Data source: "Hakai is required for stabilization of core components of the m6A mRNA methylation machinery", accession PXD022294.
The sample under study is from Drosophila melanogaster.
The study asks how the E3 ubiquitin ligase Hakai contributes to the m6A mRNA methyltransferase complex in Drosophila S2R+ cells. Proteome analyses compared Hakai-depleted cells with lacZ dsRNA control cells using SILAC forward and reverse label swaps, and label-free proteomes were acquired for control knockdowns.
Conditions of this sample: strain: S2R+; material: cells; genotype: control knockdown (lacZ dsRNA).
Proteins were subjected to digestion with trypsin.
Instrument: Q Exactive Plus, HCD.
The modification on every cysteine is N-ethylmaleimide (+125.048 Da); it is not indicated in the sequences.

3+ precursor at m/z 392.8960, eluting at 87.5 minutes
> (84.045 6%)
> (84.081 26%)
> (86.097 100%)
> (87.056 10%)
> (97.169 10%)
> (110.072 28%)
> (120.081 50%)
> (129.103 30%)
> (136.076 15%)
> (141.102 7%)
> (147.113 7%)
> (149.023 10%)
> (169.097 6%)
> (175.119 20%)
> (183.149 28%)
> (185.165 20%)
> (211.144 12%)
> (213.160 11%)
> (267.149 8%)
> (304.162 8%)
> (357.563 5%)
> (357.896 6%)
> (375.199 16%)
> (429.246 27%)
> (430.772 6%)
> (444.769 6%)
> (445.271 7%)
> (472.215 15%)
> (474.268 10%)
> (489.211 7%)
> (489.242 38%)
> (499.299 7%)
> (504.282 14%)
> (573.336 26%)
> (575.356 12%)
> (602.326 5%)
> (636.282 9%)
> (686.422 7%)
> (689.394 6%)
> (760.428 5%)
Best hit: VKLYALNAER, very strong
Mods: none; Elemental formula: C53H89N15O15; Share of listed intensity explained: 44%; Cleavages seen: 5 of 9; Source protein: Serine/threonine-protein phosphatase 4 regulatory subunit 3 (flfl, Q9VFS5); Measured neutral mass: 1175.666 Da; Residues the ladder does not order: V1-A5
Peak annotations:
86.097  imm. L/I
489.242  y_4
84.081  imm. K-17
175.119  y_1
375.199  y_3
136.076  imm. Y
472.215  y_4-17
211.144  b_2-17
575.356  b_5
87.056  imm. N
304.162  y_2
84.045  imm. E-18
602.326  y_5